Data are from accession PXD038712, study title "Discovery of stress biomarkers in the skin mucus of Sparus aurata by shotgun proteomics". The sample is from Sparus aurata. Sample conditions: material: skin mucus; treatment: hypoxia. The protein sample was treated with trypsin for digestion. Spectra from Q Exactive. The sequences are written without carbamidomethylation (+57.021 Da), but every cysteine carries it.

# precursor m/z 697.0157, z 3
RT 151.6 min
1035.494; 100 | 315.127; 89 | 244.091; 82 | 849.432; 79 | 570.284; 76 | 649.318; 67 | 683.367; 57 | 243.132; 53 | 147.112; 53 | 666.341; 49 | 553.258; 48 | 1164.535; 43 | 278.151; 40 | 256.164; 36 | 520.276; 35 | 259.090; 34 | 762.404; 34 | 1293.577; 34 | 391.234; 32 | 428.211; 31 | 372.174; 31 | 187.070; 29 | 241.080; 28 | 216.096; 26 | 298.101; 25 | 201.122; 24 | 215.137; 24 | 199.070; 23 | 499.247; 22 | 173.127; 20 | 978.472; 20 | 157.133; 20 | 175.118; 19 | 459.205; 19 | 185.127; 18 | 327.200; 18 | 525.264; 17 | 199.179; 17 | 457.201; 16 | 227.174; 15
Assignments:
147.112,y1 +K
278.151,y2 +M
391.234,y3 +L
520.276,y4 +E
649.318,y5 +E
762.404,y6 +L
849.432,y7 +S
978.472,y8 +E
1035.494,y9 +G
1164.535,y10 +E
1293.577,y11 +E
244.091,b2 +NE
315.127,b3 +A
428.211,b4 +I
499.247,b5 +A
570.284,b6 +A
683.367,b7 +L
298.101,b3-17
553.258,b6-17
666.341,b7-17
216.096,a2
157.133,internal AI-28
173.127,internal SL-28
185.127,internal AI
187.070,internal EG
199.179,internal LL-28
201.122,internal SL
215.137,internal LE-28
227.174,internal LL
241.080,internal EE-18
243.132,internal LE
256.164,internal AIA
259.090,internal EE
327.200,internal AIAA
372.174,internal LEE
459.205,internal ESLE
Interpretation: NEAIAALLEEGESLEELMK
How sure: very high, 99%
Calculated monoisotopic mass: 2088.0297 Da; Mass error: -2.1 ppm; Share of listed intensity explained: 95%; Bonds covered: 17 of 18; Species: Sparus aurata; Measured neutral mass: 2088.025 Da; Residues the ladder does not order: N1-E2